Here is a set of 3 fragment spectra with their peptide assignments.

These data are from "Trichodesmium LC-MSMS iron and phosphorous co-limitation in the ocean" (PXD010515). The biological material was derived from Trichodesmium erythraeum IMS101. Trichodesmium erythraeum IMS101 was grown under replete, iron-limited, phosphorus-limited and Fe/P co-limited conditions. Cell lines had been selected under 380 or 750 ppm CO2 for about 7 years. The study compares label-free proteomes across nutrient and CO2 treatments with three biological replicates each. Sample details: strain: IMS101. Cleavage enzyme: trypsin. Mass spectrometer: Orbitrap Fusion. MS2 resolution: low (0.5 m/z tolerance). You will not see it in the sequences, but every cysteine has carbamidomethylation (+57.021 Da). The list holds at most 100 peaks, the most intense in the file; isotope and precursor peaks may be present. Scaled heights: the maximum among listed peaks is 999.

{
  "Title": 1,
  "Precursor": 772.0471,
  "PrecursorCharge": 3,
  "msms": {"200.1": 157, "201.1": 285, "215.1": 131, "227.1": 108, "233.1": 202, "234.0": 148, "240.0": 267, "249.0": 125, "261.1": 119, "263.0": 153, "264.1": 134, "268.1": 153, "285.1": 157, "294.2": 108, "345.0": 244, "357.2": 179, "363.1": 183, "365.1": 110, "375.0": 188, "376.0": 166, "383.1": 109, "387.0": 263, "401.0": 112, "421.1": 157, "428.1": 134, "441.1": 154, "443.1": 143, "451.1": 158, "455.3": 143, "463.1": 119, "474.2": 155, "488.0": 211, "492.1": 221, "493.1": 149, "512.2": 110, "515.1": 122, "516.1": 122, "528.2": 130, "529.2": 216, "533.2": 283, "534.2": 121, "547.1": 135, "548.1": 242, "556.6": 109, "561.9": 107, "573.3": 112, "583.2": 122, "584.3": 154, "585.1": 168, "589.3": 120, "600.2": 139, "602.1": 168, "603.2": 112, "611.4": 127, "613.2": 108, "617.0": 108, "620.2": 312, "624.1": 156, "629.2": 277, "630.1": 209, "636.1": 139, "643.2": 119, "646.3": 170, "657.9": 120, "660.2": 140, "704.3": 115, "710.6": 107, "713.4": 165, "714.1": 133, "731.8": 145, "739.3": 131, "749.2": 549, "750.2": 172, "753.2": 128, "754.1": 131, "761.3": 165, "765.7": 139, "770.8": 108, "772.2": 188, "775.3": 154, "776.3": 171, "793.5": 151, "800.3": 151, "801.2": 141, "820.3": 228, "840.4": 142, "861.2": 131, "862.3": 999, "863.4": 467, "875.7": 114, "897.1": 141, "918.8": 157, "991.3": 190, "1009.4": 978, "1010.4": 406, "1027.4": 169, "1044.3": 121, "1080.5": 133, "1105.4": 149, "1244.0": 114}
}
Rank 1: GTM[+15.9949]NLLFDIGNIFLEQEESK [99%]
PTMs: oxidation on M3; Precursor mass error: -0.2 ppm; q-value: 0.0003
Matched peaks: y3 (363.1), y4 (492.1), b5 (533.2), b5 isotope (534.2), y5 (620.2), b6-NH3 (629.2), b6 (646.3), y6 (749.2), y6 isotope (750.2), y13^2 (761.3), b7-H2O (775.3), b7-NH3 (776.3), y7 (862.3), y7 isotope (863.4), y8-H2O (991.3), y8 (1009.4), y8 isotope (1010.4)

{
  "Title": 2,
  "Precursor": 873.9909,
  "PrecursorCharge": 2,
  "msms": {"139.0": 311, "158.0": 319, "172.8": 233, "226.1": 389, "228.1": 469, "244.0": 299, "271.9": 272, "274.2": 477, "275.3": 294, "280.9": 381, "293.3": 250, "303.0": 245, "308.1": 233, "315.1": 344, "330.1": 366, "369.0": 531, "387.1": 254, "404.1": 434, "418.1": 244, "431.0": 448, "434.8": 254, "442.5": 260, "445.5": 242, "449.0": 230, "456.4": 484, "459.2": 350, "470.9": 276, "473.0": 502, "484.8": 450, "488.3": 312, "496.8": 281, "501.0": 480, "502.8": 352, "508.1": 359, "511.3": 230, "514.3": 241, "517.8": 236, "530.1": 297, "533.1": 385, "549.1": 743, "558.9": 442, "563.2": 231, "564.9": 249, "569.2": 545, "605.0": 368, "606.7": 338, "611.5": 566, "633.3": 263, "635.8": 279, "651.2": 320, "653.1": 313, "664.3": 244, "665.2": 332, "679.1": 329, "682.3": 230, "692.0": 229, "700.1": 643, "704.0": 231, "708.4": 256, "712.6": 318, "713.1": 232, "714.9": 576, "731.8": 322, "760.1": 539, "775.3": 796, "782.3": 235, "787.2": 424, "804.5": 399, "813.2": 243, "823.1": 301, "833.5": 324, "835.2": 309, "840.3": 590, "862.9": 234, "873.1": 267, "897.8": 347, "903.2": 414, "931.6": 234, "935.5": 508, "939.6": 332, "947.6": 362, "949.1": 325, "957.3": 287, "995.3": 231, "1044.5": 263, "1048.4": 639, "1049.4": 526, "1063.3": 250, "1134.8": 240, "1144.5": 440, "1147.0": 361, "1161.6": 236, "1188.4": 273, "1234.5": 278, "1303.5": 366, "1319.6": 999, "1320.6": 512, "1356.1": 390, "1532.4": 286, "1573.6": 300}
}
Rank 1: ISNLSALITEVFNGIR [90%]
PTMs: none; Precursor mass error: -0.2 ppm; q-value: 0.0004
Matched peaks: a2 (172.8), b3 (315.1), y4 (459.2), b6-NH3 (569.2), b7-NH3 (682.3), y8 (935.5), y9 (1048.4), y9 isotope (1049.4), y10 (1161.6), y12 (1319.6), y12 isotope (1320.6)

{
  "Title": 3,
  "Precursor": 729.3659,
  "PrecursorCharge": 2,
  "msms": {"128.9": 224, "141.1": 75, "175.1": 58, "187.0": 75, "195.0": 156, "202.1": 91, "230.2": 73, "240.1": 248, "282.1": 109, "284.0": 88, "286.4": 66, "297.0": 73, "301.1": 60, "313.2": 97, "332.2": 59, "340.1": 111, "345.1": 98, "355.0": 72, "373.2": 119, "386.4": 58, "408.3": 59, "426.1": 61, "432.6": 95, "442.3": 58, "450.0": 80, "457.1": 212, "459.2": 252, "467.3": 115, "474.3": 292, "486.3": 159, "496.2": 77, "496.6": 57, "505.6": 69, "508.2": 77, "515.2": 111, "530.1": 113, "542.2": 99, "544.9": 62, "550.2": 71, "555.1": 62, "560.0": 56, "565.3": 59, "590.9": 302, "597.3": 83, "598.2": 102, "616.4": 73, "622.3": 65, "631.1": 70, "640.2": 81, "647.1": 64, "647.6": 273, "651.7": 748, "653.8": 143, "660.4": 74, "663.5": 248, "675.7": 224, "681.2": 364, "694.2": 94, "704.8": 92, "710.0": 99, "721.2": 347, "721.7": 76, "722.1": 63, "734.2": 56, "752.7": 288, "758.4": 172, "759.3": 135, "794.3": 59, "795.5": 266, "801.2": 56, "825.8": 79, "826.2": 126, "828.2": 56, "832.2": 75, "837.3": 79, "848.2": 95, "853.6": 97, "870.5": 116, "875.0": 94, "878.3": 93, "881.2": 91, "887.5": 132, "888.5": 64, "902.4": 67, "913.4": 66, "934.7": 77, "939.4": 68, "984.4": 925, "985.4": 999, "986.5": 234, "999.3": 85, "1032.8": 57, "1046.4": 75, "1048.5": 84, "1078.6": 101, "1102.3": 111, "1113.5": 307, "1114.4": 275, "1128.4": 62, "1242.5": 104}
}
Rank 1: SEKEPELADAVNR [99%]
PTMs: none; Precursor mass error: +1.0 ppm; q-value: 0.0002
Matched peaks: y1 (175.1), b3 (345.1), y4-NH3 (442.3), b4-NH3 (457.1), y4 (459.2), b4 (474.3), parent-NH3^2 (721.2), y7 (758.4), b7-H2O (795.5), y8 (887.5), y8 isotope (888.5), y9 (984.4), b9 (999.3), y10 (1113.5), y10 isotope (1114.4)